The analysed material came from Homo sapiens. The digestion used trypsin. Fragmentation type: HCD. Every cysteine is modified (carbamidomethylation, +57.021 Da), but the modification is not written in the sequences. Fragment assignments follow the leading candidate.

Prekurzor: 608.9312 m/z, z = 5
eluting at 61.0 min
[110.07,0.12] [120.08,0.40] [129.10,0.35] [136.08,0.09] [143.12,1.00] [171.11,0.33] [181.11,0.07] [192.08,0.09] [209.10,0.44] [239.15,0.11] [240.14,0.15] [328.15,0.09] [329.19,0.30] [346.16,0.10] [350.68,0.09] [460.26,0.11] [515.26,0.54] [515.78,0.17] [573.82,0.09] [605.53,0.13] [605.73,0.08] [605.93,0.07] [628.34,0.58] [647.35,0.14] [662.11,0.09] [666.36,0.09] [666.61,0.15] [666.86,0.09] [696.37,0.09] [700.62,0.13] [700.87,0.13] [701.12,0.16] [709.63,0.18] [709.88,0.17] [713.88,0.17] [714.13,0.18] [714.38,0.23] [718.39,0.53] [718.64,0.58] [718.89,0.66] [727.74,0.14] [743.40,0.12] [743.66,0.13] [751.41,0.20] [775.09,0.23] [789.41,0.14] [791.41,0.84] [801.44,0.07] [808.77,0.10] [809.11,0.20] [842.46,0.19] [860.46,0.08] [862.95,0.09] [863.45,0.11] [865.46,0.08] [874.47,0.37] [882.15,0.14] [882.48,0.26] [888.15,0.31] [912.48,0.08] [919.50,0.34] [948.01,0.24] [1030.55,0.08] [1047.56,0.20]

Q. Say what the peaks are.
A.
ion	m/z
y3 +GPR	329.19
y5 +GE	515.26
y6 +L	628.34
y7 +Y	791.41
y8 +K	919.50
y8 2+	460.26
y9 +Q	1047.56
y10 2+ +V	573.82
y11 2+ +F	647.35
y19 3+	727.74
y20 3+ +A	751.41
y21 3+ +A	775.09
y22 3+ +T	808.77
y23 3+ +T	842.46
y24 3+ +H	888.15
b2 +AV	171.11
b17 2+	874.47
b18 2+ +F	948.01
y9-NH3 2+	515.78
b7-H2O 2+	350.68
b16-NH3 2+	801.44
b17-H2O 2+	865.46
a2	143.12
precursor-NH3 5+	605.53
AH-CO internal	181.11
AH internal	209.10
AHH internal	346.16
imm. H	110.07
imm. F	120.08
imm. Y	136.08
precursor-NH3 5+ iso1	605.73
precursor-NH3 5+ iso2	605.93
y22 3+ iso1	809.11

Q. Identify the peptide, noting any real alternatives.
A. AVAHHTTAAFIRVVGSEFVQKYLGEGPR
ID confidence: 99%

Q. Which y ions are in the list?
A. y3, y5, y6, y7, y8, y9, y10, y11, y19, y20, y21, y22, y23 and y24.

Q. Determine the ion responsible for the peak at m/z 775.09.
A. The annotation at m/z 775.09 is y21 3+, which stands for the last 21 residues (AAFIRVVGSEFVQKYLGEGPR), charge 3+.

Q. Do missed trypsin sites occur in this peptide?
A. After R12 and K21; 2 in total.

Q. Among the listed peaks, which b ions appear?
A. b2, b17 and b18.